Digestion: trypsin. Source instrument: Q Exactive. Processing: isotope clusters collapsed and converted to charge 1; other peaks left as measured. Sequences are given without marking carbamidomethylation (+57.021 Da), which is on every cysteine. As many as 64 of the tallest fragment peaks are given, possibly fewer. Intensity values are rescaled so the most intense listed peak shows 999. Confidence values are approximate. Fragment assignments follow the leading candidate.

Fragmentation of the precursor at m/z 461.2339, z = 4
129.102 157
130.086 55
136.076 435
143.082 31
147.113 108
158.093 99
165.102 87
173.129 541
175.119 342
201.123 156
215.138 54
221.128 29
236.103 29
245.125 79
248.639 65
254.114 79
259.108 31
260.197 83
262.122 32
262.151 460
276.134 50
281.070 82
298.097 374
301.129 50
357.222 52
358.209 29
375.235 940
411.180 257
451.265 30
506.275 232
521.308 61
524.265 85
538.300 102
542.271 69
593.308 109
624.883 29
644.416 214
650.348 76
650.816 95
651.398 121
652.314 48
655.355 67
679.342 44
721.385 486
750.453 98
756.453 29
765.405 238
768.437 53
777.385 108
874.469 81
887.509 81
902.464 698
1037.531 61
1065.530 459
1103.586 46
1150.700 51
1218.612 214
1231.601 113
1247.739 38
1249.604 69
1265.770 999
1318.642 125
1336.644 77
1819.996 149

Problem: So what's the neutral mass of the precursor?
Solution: Evaluating 4 × (m/z − 1.00728) gives 1840.906 Da.

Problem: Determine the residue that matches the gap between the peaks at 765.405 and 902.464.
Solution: With a residue mass of 137.059, histidine (H) matches the gap of 137.059.

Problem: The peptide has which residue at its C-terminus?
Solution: Arginine, i.e. R.

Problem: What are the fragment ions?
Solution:
* 175.119 = y1
* 262.151 = y2
* 375.235 = y3
* 506.275 = y4
* 593.308 = y5
* 777.385 = y7
* 1318.642 = y12
* 298.097 = b2
* 411.180 = b3
* 524.265 = b4
* 765.405 = b7
* 902.464 = b8
* 1065.530 = b9
* 1249.604 = b11
* 1336.644 = b12
* 158.093 = y1-NH3
* 245.125 = y2-NH3
* 357.222 = y3-H2O
* 358.209 = y3-NH3
* 1231.601 = b11-H2O
* 874.469 = a8
* 1037.531 = a9
* 173.129 = int LS-CO
* 201.123 = int LS
* 301.129 = int HY
* 136.076 = imm. Y

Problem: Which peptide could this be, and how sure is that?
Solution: CHIIGALHYPSSMLSR (near certain)

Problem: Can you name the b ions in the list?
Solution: b2, b3, b4, b7, b8, b9, b11 and b12.

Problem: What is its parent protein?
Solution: Rhodanese domain-containing protein (NEMVEDRAFT_v1g120322, A7SJ76), residues 176 to 191.